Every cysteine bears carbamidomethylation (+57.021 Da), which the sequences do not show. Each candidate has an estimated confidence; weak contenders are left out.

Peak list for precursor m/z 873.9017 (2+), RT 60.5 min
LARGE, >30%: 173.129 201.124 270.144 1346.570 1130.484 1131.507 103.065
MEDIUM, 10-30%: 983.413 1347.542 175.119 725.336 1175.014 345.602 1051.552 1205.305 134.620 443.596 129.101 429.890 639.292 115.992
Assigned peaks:
- y1 +R, 175.119
- y6, 725.336
- y8 +EE, 983.413
- y9 +F, 1130.484
- y11 +SE, 1346.570
- b2 +SL, 201.124
- b3-H2O, 270.144
- a2, 173.129
Plausible peptides: {"SLSLSEFEEGSYGWR": "90%"}
Mods: none; Molecular formula: C78H111N19O27; Monoisotopic mass: 1745.7897 Da; Error: -0.5 ppm; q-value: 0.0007; From protein: Solute carrier organic anion transporter family member 4C1 (SLCO4C1, Q6ZQN7); Protein's organism: Homo sapiens; Precursor neutral mass: 1745.789 Da; Order taken from the database: S1-L2, S3-L4, S5-E6, G10-W14

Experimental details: Origin (species): Homo sapiens. The enzyme used for digestion was trypsin. MS used: Q Exactive HF.